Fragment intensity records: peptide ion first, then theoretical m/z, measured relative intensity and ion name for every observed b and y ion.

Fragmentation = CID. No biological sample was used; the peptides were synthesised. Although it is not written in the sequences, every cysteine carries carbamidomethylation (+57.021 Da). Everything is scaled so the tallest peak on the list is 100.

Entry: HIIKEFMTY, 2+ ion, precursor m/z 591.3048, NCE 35
500.7679;100.0 (b8++)
931.4594;50.0 (y7)
492.3293;35.0 (b4)
251.1503;26.0 (b2)
899.4808;17.0 (b7)
1000.5284;17.0 (b8)
283.1288;15.0 (y2)
182.0812;12.0 (y1)
561.2377;11.0 (y4)
409.6913;10.0 (y6++)
768.4403;10.0 (b6)
522.7753;9.0 (y8++)
450.2440;8.0 (b7++)
818.3753;7.0 (y6)
1044.5435;7.0 (y8)
364.2343;6.0 (b3)
466.2333;5.0 (y7++)
311.1896;4.0 (b5++)
621.3719;3.0 (b5)
690.2803;3.0 (y5)
246.6683;2.0 (b4++)
384.7238;2.0 (b6++)
414.1693;2.0 (y3)

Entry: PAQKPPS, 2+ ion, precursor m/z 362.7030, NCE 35
556.3090;100.0 (y5)
300.1554;88.7 (y3)
627.3461;62.3 (y6)
169.0972;54.7 (b2)
428.2504;47.2 (y4)
297.1557;39.6 (b3)
310.1818;39.6 (b6++)
425.2507;24.5 (b4)
203.1026;13.2 (y2)
314.1767;7.6 (y6++)
261.6554;5.7 (b5++)
214.6288;3.8 (y4++)
278.6581;3.8 (y5++)
522.3035;3.8 (b5)
106.0499;1.9 (y1)

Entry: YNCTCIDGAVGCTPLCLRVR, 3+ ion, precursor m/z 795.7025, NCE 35
1054.4971;100.0 (y18++)
974.4817;91.0 (y17++)
923.9579;73.0 (y16++)
787.4005;62.0 (y14++)
1055.3921;60.0 (b9)
729.8870;46.0 (y13++)
703.4032;42.0 (y5)
843.9426;41.0 (y15++)
616.3235;28.0 (y10++)
665.8577;21.0 (y11++)
278.1135;9.0 (b2)
438.1442;9.0 (b3)
701.3763;9.0 (y12++)
1111.5184;8.0 (y19++)
1056.4601;6.0 (b18++)
457.2737;5.0 (y7++)
699.2225;5.0 (b5)
507.7975;4.0 (y8++)
927.3335;4.0 (b7)
430.2885;3.0 (y3)
539.1918;3.0 (b4)
587.8128;3.0 (y9++)
1154.4604;3.0 (b10)
812.3066;2.0 (b6)
913.5400;2.0 (y7)
1105.9943;2.0 (b19++)
352.2052;1.0 (y5++)

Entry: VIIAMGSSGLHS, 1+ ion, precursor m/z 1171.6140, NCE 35
1066.5714;100.0 (b11)
929.5125;20.0 (b10)
816.4284;19.0 (b9)
846.3774;19.0 (y9)
959.4615;19.0 (y10)
644.2998;15.0 (y7)
775.3403;13.0 (y8)
587.2784;6.0 (y6)
413.2143;4.0 (y4)
500.2463;4.0 (y5)
672.3749;4.0 (b7)
585.3429;3.0 (b6)
759.4069;3.0 (b8)
528.3214;2.0 (b5)
1072.5455;2.0 (y11)

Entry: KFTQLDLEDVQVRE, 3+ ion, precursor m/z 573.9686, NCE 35
786.9227;100.0 (b13++)
531.2885;42.0 (y4)
403.2299;26.0 (y3)
595.3086;18.0 (b10++)
722.8676;17.0 (y12++)
545.7744;15.0 (b9++)
745.3839;15.0 (y6)
659.3379;14.0 (b11++)
304.1616;10.0 (y2)
488.2609;10.0 (b8++)
708.8721;10.0 (b12++)
733.3879;8.0 (b6)
315.6821;7.0 (y5++)
618.3610;7.0 (b5)
630.3569;7.0 (y5)
846.4720;6.0 (b7)
975.5146;6.0 (b8)
1090.5415;6.0 (b9)
373.1956;5.0 (y6++)
874.4265;5.0 (y7)
494.2589;4.0 (y8++)
266.1479;3.0 (y4++)
423.7396;3.0 (b7++)
437.7169;3.0 (y7++)
505.2769;3.0 (b4)
367.1976;2.0 (b6++)
377.2183;2.0 (b3)
551.7724;2.0 (y9++)
608.3144;2.0 (y10++)
672.3437;2.0 (y11++)
796.4017;2.0 (y13++)
1189.6100;2.0 (b10)
276.1707;1.0 (b2)

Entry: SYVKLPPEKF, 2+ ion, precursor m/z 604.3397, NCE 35
617.3293;100.0 (y5)
591.3501;56.0 (b5)
914.4982;34.0 (b8)
730.4134;31.0 (y6)
858.5084;31.0 (y7)
479.2920;29.0 (y8++)
251.1026;25.0 (b2)
957.5768;21.0 (y8)
521.8002;17.0 (b9++)
478.2660;14.0 (b4)
350.1711;13.0 (b3)
294.1812;10.0 (y2)
520.2766;10.0 (y4)
688.4028;7.0 (b6)
560.8237;6.0 (y9++)
457.7527;4.0 (b8++)
1042.5931;4.0 (b9)
423.2238;2.0 (y3)
429.7578;2.0 (y7++)
785.4556;2.0 (b7)

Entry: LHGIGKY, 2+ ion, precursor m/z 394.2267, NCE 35
537.3031;100.0 (y5)
251.1503;86.0 (b2)
337.6847;57.0 (y6++)
182.0812;21.0 (y1)
606.3722;20.0 (b6)
303.6897;11.0 (b6++)
367.1976;9.0 (y3)
478.2773;9.0 (b5)
421.2558;7.0 (b4)
308.1717;6.0 (b3)
480.2816;4.0 (y4)
674.3621;3.0 (y6)

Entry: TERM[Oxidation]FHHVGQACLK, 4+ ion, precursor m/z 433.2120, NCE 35
413.8611;100.0 (b10+++)
478.2138;95.2 (b7++)
491.2646;82.3 (y4)
556.2587;77.4 (b9++)
420.2275;54.8 (y3)
371.1749;50.0 (b9+++)
620.2880;46.8 (b10++)
543.5977;30.6 (y13+++)
500.5835;25.8 (y12+++)
619.3232;19.4 (y5)
527.7480;17.7 (b8++)
528.5784;17.7 (b13+++)
676.3447;17.7 (y6)
388.2102;14.5 (y7++)
525.2691;14.5 (y9++)
409.6843;11.3 (b6++)
456.7396;9.7 (y8++)
246.1360;8.1 (y4++)
260.1969;8.1 (y2)
352.1678;8.1 (b8+++)
655.8066;8.1 (b11++)
310.1653;6.5 (y5++)
437.5401;6.5 (b11+++)
448.5497;6.5 (y11+++)
735.8219;6.5 (b12++)
818.3614;6.5 (b6)
147.1128;4.8 (y1)
231.0975;4.8 (b2)
319.1450;4.8 (b7+++)
350.5152;4.8 (y9+++)
387.1987;4.8 (b3)
534.2341;4.8 (b4)
598.8033;4.8 (y10++)
130.6021;3.2 (y2++)
267.6207;3.2 (b4++)
338.6760;3.2 (y6++)
341.1549;3.2 (b5++)
681.3025;3.2 (b5)
775.4131;1.6 (y7)

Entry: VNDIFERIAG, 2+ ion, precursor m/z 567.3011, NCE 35
529.7851;100.0 (b9++)
692.3726;63.0 (y6)
494.2665;31.0 (b8++)
987.5258;28.0 (b8)
329.1456;21.0 (b3)
920.4836;21.0 (y8)
545.3042;20.0 (y5)
442.2296;16.0 (b4)
416.2616;13.0 (y4)
805.4567;12.0 (y7)
874.4418;11.0 (b7)
437.7245;9.0 (b7++)
214.1186;6.0 (b2)
589.2980;5.0 (b5)
718.3406;5.0 (b6)
260.1605;2.0 (y3)
460.7455;2.0 (y8++)
517.7669;2.0 (y9++)
1034.5265;2.0 (y9)

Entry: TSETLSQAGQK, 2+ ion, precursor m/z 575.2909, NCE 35
618.3206;100.0 (y6)
832.4523;34.0 (y8)
619.2933;29.0 (b6)
532.2613;28.0 (b5)
731.4046;27.0 (y7)
403.2299;21.0 (y4)
961.4949;20.0 (y9)
531.2885;18.0 (y5)
481.2511;16.0 (y9++)
332.1928;15.0 (y3)
419.1772;11.0 (b4)
1003.4691;10.0 (b10)
818.3890;9.0 (b8)
747.3519;6.0 (b7)
318.1296;5.0 (b3)
189.0870;4.0 (b2)
524.7671;4.0 (y10++)
275.1714;3.0 (y2)
875.4105;3.0 (b9)

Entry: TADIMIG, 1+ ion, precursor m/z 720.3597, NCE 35
645.3276;100.0 (b6)
532.2435;39.0 (b5)
401.2031;7.0 (b4)
619.3120;5.0 (y6)
288.1190;3.0 (b3)
320.1638;2.0 (y3)
548.2748;2.0 (y5)